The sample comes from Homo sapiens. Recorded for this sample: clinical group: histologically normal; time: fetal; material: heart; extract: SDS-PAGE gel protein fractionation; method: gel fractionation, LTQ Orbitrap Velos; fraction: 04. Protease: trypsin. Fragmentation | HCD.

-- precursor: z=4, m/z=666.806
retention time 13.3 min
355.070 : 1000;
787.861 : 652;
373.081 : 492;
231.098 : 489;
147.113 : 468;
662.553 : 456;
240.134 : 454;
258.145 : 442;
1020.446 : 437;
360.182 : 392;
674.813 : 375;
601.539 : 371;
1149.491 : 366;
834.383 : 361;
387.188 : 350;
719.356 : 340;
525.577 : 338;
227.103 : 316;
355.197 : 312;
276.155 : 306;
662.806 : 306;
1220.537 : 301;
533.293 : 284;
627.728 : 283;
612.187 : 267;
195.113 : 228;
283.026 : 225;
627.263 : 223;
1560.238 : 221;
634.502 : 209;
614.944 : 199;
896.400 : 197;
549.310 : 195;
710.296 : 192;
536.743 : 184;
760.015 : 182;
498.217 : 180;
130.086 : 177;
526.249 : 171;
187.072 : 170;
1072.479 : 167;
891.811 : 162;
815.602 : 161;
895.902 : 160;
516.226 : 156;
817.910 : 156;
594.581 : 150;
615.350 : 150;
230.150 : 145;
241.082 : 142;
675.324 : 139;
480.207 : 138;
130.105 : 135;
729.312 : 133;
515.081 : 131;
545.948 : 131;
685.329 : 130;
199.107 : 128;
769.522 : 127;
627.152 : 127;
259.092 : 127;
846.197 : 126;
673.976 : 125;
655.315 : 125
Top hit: EEKEETKSEPEKAEGEDGEKEEK (99%)
Modified residues: none
Formula: C108H174N28O50
Monoisotopic mass: 2663.1934 Da
Protein match: Ryanodine receptor 2 (RYR2, Q92736)
Protein positions: 4430-4452
Ions assigned: y14(2+) (787.861) | a2 (231.098) | y1 (147.113) | parent-17(4+) (662.553) | y2-18 (258.145) | y9 (1020.446) | y6(2+) (360.182) | y12(2+) (674.813) | y10 (1149.491) | y7 (834.383) | b3 (387.188) | y6 (719.356) | y14(3+) (525.577) | int. EP (227.103) | int. PEK (355.197) | y2 (276.155) | parent-17(4+) iso1 (662.806) | y11 (1220.537) | y4 (533.293) | b5-18 (627.263) | y16(2+) iso1 (896.400) | b9-18(2+) (536.743) | y20(3+) (760.015) | b4-18 (498.217) | y1-17 (130.086) | int. EG (187.072) | b9-18 (1072.479) | y16(2+) (895.902) | b4 (516.226) | int. TK (230.150) | b2-18 (241.082) | int. EP-28 (199.107) | b2 (259.092) | y18(3+) (673.976)